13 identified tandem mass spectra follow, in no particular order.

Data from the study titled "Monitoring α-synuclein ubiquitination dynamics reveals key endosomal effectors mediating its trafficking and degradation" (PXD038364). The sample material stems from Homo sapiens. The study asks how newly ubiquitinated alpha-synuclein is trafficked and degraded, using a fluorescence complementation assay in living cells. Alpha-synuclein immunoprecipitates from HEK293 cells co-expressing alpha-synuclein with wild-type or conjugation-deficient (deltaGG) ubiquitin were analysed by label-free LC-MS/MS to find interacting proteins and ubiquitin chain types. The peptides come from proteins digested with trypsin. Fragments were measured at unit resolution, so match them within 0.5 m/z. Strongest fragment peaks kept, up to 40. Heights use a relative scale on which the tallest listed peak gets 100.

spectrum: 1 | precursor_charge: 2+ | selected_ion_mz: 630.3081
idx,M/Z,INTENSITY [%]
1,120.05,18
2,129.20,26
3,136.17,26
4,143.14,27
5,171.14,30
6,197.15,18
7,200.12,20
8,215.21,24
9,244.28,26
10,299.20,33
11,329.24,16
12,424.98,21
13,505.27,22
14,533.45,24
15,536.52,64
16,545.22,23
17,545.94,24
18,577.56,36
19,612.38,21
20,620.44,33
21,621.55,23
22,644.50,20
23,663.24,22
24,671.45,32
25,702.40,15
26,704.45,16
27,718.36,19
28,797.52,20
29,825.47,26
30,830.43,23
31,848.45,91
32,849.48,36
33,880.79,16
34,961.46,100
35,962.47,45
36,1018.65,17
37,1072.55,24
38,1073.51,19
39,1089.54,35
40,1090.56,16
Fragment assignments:
120.05,immonium F
129.20,y1-18
143.14,a2
171.14,b2
244.28,y2
299.20,b3
424.98,y6^2
505.27,y4
545.22,y8^2
612.38,a5
620.44,y5
830.43,y6-18
848.45,y6
849.48,y6 isotope
961.46,y7
962.47,y7 isotope
1072.55,y8-17
1073.51,y8-17 isotope
1089.54,y8
1090.56,y8 isotope
Peptide: VAQLC[+125.0477]DFNPK (90%)

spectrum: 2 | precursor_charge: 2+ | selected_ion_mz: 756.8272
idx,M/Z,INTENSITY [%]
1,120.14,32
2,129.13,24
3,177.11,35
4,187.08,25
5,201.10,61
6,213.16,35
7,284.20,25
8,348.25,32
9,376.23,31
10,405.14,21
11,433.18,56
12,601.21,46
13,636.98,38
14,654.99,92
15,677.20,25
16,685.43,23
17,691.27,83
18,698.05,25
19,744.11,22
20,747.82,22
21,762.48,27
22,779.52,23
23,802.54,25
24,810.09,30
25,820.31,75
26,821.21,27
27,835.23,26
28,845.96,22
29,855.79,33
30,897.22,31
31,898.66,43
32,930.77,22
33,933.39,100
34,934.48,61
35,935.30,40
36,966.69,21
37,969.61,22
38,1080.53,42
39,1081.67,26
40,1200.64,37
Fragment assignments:
120.14,immonium F
129.13,y1-18
177.11,a2
187.08,b2-18
284.20,y2
405.14,a3
433.18,b3
654.99,y9^2
691.27,y5
747.82,prec-18^2
820.31,y6
821.21,y6 isotope
933.39,y7
934.48,y7 isotope
1080.53,y8
1081.67,y8 isotope
Peptide: GFC[+125.0477]FLEYEDHK (90%)

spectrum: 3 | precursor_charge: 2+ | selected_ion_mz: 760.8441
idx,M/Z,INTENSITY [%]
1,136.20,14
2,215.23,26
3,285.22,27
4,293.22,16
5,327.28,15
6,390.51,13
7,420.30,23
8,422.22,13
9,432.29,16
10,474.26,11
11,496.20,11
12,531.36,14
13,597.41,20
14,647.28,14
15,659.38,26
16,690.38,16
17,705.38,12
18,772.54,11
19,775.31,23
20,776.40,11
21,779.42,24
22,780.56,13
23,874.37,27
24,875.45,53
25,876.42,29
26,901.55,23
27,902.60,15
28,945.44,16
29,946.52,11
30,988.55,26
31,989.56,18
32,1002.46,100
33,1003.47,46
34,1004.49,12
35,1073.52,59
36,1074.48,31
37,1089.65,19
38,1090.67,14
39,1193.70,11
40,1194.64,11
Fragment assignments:
136.20,immonium Y
285.22,b3
420.30,a4
647.28,y4
775.31,y5
776.40,y5 isotope
874.37,y6
945.44,y7
946.52,y7 isotope
1002.46,y8
1003.47,y8 isotope
1073.52,y9
1074.48,y9 isotope
Peptide: LGNYAGAVQDC[+125.0477]ER (90%)

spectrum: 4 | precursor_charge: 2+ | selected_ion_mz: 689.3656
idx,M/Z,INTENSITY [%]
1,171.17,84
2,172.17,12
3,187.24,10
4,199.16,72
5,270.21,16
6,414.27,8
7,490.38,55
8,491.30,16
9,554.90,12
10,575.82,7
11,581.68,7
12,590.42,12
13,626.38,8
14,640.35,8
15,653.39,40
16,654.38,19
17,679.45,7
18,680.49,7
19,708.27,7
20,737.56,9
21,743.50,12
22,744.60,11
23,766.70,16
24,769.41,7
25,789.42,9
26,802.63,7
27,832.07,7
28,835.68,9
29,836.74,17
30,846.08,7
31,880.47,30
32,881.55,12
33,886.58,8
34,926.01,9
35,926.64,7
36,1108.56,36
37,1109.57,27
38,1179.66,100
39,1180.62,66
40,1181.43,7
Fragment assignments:
171.17,a2
199.16,b2
270.21,b3
490.38,y4
491.30,y4 isotope
554.90,y8^2
590.42,y9^2
653.39,y5
654.38,y5 isotope
680.49,prec-18^2
708.27,b6-17
880.47,y7
881.55,y7 isotope
1108.56,y8
1109.57,y8 isotope
1179.66,y9
1180.62,y9 isotope
Peptide: VVAC[+125.0477]NLYPFVK (90%)

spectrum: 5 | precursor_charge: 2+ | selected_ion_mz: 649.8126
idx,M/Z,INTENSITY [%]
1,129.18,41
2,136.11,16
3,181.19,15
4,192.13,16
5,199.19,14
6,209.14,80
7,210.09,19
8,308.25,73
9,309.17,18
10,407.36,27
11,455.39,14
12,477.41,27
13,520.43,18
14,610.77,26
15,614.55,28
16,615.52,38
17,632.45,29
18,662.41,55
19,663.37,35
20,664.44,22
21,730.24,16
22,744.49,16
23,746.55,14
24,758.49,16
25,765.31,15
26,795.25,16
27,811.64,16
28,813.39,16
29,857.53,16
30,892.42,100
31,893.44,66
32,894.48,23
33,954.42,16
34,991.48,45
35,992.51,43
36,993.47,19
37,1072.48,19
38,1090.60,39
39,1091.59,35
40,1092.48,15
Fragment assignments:
129.18,y1-18
181.19,a2
192.13,b2-17
209.14,b2
308.25,b3
407.36,b4
614.55,y10^2
795.25,y6
892.42,y7
893.44,y7 isotope
991.48,y8
1072.48,y9-18
1090.60,y9
Peptide: AHVVPC[+125.0477]FDASK (90%)

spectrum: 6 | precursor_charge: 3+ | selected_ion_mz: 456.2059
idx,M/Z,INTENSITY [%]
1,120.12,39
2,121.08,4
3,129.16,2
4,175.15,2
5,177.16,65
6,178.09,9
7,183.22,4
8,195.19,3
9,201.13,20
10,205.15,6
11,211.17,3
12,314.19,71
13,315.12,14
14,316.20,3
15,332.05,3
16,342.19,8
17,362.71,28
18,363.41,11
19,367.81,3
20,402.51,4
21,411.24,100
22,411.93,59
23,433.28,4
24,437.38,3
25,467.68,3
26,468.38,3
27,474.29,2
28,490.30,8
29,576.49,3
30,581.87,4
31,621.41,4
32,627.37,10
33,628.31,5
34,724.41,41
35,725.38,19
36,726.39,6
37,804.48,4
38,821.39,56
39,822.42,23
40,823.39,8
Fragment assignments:
120.12,immonium F
175.15,y1
177.16,a2
205.15,b2
314.19,y4^2
362.71,y5^2
411.24,y6^2
433.28,b3
490.30,y3
581.87,y8^2
627.37,y4
628.31,y4 isotope
724.41,y5
725.38,y5 isotope
821.39,y6
822.42,y6 isotope
Peptide: GFC[+125.0477]LPPHC[+125.0477]SR (90%)

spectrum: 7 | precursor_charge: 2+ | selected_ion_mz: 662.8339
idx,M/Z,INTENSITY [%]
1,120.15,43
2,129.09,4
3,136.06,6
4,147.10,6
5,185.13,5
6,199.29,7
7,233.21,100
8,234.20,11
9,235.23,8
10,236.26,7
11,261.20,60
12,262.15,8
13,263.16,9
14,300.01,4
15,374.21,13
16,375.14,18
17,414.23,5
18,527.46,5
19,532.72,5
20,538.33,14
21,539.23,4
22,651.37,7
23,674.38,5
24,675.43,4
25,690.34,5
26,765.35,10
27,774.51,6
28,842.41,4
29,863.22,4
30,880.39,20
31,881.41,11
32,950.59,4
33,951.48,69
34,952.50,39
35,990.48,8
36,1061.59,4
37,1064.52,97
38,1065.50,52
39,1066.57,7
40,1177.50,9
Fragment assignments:
129.09,y1-18
136.06,immonium Y
147.10,y1
233.21,a2
261.20,b2
374.21,b3
375.14,y2
532.72,y8^2
538.33,y3
539.23,y3 isotope
651.37,y4
674.38,b6
765.35,y5
880.39,y6
881.41,y6 isotope
950.59,b8
951.48,y7
952.50,y7 isotope
1064.52,y8
1065.50,y8 isotope
1177.50,y9
Peptide: FLLADNLYC[+125.0477]K (90%)

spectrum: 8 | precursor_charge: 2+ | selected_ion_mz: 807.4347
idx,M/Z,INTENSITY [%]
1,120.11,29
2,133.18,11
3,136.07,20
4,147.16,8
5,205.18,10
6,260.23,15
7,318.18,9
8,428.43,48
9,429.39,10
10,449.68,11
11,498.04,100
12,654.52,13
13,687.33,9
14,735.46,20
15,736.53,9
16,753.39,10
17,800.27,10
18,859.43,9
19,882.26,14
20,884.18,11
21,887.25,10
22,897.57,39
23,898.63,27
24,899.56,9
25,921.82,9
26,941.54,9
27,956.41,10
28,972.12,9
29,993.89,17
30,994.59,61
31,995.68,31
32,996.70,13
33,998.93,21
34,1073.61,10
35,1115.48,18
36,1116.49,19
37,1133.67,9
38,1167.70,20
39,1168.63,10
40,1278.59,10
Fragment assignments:
147.16,y1
205.18,b2
260.23,y2
318.18,b3
428.43,y4
654.52,y6
753.39,y7
1073.61,b9
1167.70,y10
Peptide: FGLEGC[+125.0477]EVLIPALK (90%)

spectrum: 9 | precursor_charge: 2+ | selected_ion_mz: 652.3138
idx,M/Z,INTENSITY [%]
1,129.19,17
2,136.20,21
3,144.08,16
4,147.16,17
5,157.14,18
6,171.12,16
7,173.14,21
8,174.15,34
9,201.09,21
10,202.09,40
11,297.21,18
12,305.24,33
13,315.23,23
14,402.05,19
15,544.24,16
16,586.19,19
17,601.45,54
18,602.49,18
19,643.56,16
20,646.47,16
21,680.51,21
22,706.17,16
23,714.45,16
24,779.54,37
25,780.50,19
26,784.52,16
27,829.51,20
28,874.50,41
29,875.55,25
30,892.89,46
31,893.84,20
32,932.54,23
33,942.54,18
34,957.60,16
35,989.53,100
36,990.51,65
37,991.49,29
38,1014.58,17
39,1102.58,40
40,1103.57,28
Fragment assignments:
129.19,y1-18
147.16,y1
174.15,a2
201.09,y2-17
202.09,b2
297.21,b3-18
305.24,y3
315.23,b3
643.56,prec-18^2
646.47,y6
874.50,y7
875.55,y7 isotope
989.53,y8
990.51,y8 isotope
1102.58,y9
1103.57,y9 isotope
Peptide: NSLDC[+125.0477]EIVSAK (90%)

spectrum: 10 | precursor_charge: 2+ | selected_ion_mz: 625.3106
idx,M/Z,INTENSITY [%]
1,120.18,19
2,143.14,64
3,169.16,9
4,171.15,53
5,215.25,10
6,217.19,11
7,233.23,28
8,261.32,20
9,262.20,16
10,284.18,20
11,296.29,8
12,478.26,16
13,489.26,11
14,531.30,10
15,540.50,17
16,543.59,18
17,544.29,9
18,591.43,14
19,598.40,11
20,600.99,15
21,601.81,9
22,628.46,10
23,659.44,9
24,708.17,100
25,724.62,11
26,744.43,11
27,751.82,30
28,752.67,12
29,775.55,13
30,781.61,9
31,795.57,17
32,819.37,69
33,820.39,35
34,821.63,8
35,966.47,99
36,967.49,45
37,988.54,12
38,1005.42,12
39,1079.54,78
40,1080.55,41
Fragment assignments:
120.18,immonium F
143.14,a2
171.15,b2
262.20,y2
284.18,b3
296.29,y5^2
478.26,y4
531.30,y8-18^2
540.50,y8^2
591.43,y5
659.44,b5
744.43,a6
819.37,y6
820.39,y6 isotope
966.47,y7
967.49,y7 isotope
988.54,b8
1079.54,y8
1080.55,y8 isotope
Peptide: AVLFC[+125.0477]LSEDK (90%)

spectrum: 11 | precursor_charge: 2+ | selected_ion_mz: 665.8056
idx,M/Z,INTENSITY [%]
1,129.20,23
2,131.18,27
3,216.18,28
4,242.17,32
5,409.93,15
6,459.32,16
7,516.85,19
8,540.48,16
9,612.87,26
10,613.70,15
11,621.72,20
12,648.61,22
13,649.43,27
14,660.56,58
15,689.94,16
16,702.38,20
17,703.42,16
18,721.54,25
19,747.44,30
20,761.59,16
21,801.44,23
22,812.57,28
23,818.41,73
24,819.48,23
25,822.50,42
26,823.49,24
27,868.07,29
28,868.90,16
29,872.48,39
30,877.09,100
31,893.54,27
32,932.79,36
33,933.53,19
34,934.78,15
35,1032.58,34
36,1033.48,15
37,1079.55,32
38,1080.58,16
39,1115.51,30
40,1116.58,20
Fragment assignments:
216.18,b2
459.32,b4
702.38,y5
801.44,y6
872.48,y7
1115.51,y9
1116.58,y9 isotope
Peptide: SQNEAVC[+125.0477]EGLR (90%)

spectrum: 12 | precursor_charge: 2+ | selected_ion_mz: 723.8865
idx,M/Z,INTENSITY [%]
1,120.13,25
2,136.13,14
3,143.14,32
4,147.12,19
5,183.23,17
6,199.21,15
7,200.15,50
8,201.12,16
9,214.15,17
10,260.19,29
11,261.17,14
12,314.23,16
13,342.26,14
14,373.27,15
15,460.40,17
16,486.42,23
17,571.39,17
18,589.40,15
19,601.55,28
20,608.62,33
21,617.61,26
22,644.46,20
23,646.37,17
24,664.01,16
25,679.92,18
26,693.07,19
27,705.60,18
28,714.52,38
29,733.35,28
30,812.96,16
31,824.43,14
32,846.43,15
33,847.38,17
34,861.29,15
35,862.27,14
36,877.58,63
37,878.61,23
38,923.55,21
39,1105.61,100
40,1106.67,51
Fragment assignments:
136.13,immonium Y
143.14,b2
147.12,y1
214.15,b3
260.19,y2
314.23,a4
342.26,b4
373.27,y3
486.42,y4
601.55,y5
617.61,y9^2
714.52,y6
733.35,b6
846.43,b7
877.58,y7
878.61,y7 isotope
1105.61,y8
1106.67,y8 isotope
Peptide: AAAQC[+125.0477]YIDLIIK (90%)

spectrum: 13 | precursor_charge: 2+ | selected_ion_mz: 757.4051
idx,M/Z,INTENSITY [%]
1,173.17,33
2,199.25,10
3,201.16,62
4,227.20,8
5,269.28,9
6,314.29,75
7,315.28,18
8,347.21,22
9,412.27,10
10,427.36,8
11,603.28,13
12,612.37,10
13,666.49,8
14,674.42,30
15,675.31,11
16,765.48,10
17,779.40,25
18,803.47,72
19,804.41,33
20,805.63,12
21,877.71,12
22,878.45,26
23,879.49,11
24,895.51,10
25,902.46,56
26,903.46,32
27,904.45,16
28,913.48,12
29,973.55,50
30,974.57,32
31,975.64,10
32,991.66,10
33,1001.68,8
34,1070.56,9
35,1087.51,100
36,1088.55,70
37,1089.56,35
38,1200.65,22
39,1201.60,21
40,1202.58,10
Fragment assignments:
173.17,a2
201.16,b2
314.29,b3
427.36,b4
603.28,y4
612.37,b6
674.42,y5
675.31,y5 isotope
803.47,y6
804.41,y6 isotope
902.46,y7
903.46,y7 isotope
973.55,y8
974.57,y8 isotope
1070.56,y9-17
1087.51,y9
1088.55,y9 isotope
1200.65,y10
1201.60,y10 isotope
Peptide: SLLINAVEASC[+125.0477]IR (90%)